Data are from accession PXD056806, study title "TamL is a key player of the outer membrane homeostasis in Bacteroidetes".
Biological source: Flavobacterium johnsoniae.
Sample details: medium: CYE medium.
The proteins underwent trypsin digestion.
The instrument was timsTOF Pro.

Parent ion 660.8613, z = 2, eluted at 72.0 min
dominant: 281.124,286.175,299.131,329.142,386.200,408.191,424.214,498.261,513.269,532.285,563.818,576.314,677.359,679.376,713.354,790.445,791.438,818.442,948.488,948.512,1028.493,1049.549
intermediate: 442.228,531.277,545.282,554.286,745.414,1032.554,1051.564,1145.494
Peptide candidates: {"SALTSALTAFNPK": "90%"}
Elemental formula: C59H97N15O19; Theoretical neutral mass: 1319.7085 Da; Error: -0.4 ppm; Bond coverage: 5 of 12; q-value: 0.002; Peptide ends: one end was not made by the enzyme; Order not shown by the fragments: S1-L3, S5-A6, A9-K13
Interpreted peaks: y5 = 576.314, y6 = 677.359, y7 = 790.445, y9 = 948.512, y10 = 1049.549, b6 = 531.277, b8 = 745.414, b5-H2O = 442.228, b6-H2O = 513.269, ALT internal = 286.175